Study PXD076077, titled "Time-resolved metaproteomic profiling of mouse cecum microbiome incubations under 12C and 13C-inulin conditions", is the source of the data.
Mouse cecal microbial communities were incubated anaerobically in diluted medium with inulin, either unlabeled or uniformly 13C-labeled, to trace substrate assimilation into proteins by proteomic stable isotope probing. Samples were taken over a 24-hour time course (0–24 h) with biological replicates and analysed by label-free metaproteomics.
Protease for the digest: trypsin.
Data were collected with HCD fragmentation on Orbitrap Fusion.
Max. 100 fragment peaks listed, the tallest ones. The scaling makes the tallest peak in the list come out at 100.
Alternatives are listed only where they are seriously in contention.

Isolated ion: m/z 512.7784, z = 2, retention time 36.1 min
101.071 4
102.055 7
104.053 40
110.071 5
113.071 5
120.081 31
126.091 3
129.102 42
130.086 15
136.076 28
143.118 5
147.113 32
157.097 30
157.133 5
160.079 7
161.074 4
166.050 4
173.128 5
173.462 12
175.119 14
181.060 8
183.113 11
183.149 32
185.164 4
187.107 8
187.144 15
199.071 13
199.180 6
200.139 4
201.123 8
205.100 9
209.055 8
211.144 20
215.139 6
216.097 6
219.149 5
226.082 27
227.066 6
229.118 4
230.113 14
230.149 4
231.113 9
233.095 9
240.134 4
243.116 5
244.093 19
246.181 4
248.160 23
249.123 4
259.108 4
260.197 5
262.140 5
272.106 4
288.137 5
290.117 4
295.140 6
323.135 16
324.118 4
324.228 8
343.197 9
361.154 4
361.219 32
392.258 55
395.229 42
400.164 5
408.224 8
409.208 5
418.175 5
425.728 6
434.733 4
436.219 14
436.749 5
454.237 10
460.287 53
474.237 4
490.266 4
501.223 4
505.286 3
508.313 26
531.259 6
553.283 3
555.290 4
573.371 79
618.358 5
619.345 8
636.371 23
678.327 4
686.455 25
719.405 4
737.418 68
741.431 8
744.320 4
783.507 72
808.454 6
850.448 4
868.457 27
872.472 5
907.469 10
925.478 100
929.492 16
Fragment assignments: y_1 (147.113), y_2 (248.160), y_3 (395.229), y_4 (508.313), y_5 (636.371), y_6 (737.418), y_7 (868.457), y_7(2+) (434.733), y_8 (925.478), b_2 (157.097), b_3 (288.137), y_1-NH3 (130.086), y_2-H2O (230.149), y_5-H2O (618.358), y_5-NH3 (619.345), y_6-H2O (719.405), y_7-H2O (850.448), y_7-H2O(2+) (425.728), y_8-H2O (907.469), y_8-H2O(2+) (454.237), a_2 (129.102), internal GMT-H2O (272.106), internal GMT (290.117), internal TQI (343.197), internal MTQ (361.154), internal GMTQ (418.175), internal MTQI (474.237), internal TQIF (490.266), imm Q (101.071), imm M (104.053), imm F (120.081)
Possible peptides: {"VGMTQIFTK": "very high"}
Mods: none | Elemental formula: C46H77N11O13S | Calculated monoisotopic mass: 1023.5423 Da | Precursor error: -0.1 ppm | Cleavages seen: 8 of 8 | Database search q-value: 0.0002